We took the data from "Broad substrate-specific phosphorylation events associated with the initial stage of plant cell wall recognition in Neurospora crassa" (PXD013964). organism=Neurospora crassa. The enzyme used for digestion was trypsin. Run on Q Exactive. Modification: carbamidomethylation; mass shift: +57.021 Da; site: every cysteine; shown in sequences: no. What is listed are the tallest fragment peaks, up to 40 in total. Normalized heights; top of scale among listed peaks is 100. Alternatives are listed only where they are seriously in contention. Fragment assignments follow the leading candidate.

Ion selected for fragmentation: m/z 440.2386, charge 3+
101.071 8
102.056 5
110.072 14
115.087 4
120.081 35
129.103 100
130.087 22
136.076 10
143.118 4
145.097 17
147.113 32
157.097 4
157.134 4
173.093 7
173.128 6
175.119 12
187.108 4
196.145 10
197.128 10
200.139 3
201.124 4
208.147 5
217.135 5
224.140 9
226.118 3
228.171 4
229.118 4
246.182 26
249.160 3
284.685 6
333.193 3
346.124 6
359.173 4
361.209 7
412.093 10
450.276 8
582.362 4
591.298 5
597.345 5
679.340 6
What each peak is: y1-H2O = 129.103 | immonium F = 120.081 | y1 = 147.113 | y2 = 246.182 | y1-NH3 = 130.087 | b2-H2O = 224.140 | b4-NH3 = 450.276 | a1 = 101.071 | y3 = 361.209 | internal-TED = 346.124 | immonium E = 102.056 | b5-NH3 = 597.345 | y5 = 591.298 | internal-PFN = 359.173 | y2-H2O = 228.171
Candidate sequences:
1) QLKPFNTEDVK (90%)
Modifications: none
Intensity explained: 63%
Cleavages seen: 4 of 10
From protein: 2-oxoglutarate reductase (NCU01439, Q7RWH3)
Position in protein: 48-58
Species: Neurospora crassa
Precursor neutral mass: 1317.694 Da
Stretches of unproven order: Q1-N6, T7-E8